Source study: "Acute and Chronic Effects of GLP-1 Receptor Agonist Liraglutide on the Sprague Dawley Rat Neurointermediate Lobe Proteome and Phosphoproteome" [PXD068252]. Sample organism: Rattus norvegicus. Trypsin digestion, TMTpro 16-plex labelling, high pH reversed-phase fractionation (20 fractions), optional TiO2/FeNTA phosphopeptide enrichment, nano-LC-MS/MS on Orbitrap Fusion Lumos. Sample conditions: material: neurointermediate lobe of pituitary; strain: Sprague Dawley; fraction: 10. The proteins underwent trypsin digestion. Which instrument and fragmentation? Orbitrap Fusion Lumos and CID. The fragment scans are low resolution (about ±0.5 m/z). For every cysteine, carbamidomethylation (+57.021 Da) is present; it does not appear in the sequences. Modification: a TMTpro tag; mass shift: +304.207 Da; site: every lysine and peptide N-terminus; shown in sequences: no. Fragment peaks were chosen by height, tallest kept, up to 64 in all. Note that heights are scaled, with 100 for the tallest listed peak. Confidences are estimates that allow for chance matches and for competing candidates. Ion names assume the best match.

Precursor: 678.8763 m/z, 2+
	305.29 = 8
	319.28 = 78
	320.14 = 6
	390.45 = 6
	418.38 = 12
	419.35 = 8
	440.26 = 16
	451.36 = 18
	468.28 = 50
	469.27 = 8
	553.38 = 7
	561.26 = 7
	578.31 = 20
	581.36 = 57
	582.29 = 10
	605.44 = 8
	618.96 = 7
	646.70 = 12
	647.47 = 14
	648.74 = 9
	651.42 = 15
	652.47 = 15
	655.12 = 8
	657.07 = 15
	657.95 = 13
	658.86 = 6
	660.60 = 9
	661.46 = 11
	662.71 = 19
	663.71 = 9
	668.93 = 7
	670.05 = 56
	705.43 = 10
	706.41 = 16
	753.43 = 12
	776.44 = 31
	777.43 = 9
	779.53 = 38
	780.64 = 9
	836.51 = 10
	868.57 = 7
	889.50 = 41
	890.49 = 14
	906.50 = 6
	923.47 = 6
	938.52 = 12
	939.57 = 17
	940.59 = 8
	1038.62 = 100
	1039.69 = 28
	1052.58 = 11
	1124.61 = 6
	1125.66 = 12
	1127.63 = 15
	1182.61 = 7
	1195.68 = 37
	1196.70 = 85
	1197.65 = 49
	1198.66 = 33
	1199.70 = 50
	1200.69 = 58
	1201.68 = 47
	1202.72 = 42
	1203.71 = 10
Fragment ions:
319.28 → y3 +SGR
578.31 → y6 +GSD
776.44 → y8 +VV
889.50 → y9 +I
468.28 → b1 +Y
581.36 → b2 +I
779.53 → b4 +VV
836.51 → b5 +G
923.47 → b6 +S
1038.62 → b7 +D
1125.66 → b8 +S
1182.61 → b9 +G
561.26 → y6-NH3
440.26 → a1
553.38 → a2
670.05 → precursor-H2O^2+
469.27 → b1 M+1
582.29 → b2 M+1
777.43 → y8 M+1
780.64 → b4 M+1
890.49 → y9 M+1
1039.69 → b7 M+1
Likeliest peptide: YIVVGSDSGR
Chance of being right: 0.99
Calculated mass: 1355.7370 Da
Precursor mass error: +0.8 ppm
Intensity explained: 45%
Bond coverage: 8 of 9
Organism: Rattus norvegicus
Observed mass: 1355.738 Da
Residues the ladder does not order: none